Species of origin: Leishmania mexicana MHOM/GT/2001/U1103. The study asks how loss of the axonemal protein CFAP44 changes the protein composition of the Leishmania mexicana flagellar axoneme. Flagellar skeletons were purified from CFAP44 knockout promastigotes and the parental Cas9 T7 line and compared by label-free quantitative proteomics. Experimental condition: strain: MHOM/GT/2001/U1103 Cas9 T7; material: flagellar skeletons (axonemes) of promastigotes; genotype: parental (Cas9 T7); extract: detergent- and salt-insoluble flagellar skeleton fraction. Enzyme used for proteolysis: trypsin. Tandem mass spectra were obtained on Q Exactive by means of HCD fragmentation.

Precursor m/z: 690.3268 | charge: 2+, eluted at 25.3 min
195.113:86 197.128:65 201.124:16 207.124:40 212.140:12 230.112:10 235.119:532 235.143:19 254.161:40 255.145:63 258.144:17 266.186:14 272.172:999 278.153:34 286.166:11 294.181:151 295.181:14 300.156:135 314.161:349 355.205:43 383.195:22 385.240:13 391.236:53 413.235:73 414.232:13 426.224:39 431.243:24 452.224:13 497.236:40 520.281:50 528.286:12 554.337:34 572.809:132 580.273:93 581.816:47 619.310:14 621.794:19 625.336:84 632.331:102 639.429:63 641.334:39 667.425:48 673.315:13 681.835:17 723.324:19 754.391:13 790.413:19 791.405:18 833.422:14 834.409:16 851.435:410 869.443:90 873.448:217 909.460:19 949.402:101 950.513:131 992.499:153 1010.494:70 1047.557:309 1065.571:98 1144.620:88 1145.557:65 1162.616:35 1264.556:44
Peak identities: 195.113: int. PP; 197.128: int. PV; 207.124: a2; 235.119: b2; 254.161: y2-H2O; 255.145: y2-NH3; 272.172: y2; 294.181: int. PPV; 314.161: b3-H2O; 355.205: y3-H3PO4; 383.195: int. VPEG; 391.236: int. PPVP; 413.235: b4-H2O; 426.224: y8-H3PO4 2+; 431.243: b4; 497.236: int. PEGVN; 528.286: b5; 572.809: y11-H3PO4 2+; 621.794: y11 2+; 625.336: y6-H3PO4; 641.334: prec-H3PO4 2+; 723.324: y6; 754.391: y7-H3PO4; 851.435: y8-H3PO4; 909.460: b9-H2O; 949.402: y8; 950.513: y9-H3PO4; 1010.494: b10-H3PO4; 1047.557: y10-H3PO4; 1144.620: y11-H3PO4; 1145.557: y10
Putative peptide: HPPVPEGVNT[+79.9663]PR 0.98
Modified residues: phosphorylation on T10 | Share of listed intensity explained: 73% | Cleavages seen: 6 of 11 | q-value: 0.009 | Source protein: Uncharacterized protein (LMXM_04_0050, E9AJY9) | Order not shown by the fragments: P3-V4, G7-T10, P11-R12